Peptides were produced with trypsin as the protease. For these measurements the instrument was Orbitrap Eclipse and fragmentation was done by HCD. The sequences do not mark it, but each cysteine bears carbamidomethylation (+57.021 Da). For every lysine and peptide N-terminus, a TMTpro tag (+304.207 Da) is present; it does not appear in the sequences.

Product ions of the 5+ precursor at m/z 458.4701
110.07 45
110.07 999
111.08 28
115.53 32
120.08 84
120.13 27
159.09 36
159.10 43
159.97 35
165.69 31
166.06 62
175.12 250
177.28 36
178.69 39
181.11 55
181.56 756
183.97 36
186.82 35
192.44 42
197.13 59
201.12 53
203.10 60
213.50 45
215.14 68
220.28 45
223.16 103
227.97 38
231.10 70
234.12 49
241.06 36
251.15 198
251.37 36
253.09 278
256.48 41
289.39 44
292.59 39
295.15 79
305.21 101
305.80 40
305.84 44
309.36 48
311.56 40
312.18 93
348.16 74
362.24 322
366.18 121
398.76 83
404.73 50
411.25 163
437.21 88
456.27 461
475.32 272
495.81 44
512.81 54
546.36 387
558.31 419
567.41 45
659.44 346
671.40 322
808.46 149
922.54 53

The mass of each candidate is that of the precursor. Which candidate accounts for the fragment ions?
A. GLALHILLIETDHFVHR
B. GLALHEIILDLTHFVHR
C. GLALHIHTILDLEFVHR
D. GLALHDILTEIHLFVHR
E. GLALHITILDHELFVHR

D fits best. b and y ions that find a matching peak: 9 for A, 9 for B, 9 for C, 14 for D and 10 for E.

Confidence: almost certain
Labelled peaks: 110.07 = Imm-H; 120.08 = Imm-F; 175.12 = y1; 197.13 = int LT-18; 203.10 = int TE-28; 215.14 = int LT; 223.16 = int LH-28; 231.10 = int TE; 251.15 = int LH; 253.09 = int HD; 295.15 = y2-17; 305.21 = cleaved tag; 312.18 = y2; 362.24 = b1; 366.18 = int LHD; 398.76 = b5^2; 404.73 = y6^2; 411.25 = y3; 437.21 = int ALHD; 456.27 = b6^2; 475.32 = b2; 512.81 = b7^2; 546.36 = b3; 558.31 = y4; 659.44 = b4; 671.40 = y5; 808.46 = y6